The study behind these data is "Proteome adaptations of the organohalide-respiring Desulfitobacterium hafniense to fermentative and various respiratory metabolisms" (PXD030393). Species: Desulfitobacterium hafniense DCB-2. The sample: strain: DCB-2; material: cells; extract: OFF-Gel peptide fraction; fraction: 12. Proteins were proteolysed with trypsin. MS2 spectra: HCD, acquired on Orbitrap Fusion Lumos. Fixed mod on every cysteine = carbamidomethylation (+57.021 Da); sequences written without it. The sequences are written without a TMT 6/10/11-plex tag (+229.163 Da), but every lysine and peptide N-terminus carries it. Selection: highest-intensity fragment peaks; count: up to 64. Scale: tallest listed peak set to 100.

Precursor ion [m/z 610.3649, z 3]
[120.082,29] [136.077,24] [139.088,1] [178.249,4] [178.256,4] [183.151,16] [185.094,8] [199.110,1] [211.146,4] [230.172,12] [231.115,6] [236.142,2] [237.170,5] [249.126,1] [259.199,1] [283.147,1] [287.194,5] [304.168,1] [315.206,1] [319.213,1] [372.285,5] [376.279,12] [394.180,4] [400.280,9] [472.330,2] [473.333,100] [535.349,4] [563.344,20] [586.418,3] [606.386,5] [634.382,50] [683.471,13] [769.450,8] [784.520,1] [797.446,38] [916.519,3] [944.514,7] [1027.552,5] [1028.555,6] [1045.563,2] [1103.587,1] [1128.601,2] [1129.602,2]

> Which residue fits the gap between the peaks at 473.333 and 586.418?
Between the peaks lies a gap of 113.085, matching leucine or isoleucine (L/I), for which the residue mass is 113.084.

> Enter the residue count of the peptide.
12 residues.

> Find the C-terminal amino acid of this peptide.
K = lysine.

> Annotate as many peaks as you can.
376.279: y1, 473.333: y2, 237.170: y2++, 586.418: y3, 683.471: y4, 784.520: y5, 287.194: b1, 400.280: b2, 563.344: b3, 634.382: b4, 797.446: b5, 944.514: b6, 1045.563: b7, 1027.552: b7-H2O, 1128.601: b8-H2O, 259.199: a1, 372.285: a2, 535.349: a3, 606.386: a4, 769.450: a5, 916.519: a6, 183.151: PI-CO internal, 199.110: TP internal, 211.146: PI internal, 231.115: FT-H2O internal, 249.126: FT internal, 120.082: immonium F, 136.077: immonium Y, 230.172: cleaved tag, 1028.555: b7-H2O 13C

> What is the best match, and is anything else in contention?
GIYAYFTTPIPK (confident)

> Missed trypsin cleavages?
None.

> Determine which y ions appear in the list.
y1, y2, y3, y4 and y5.

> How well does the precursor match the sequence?
Expected m/z 610.3586; deviation +10.3 ppm.

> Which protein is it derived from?
N-acetylmuramoyl-L-alanine amidase (Dhaf_2674, B8FW88), residues 848 to 859.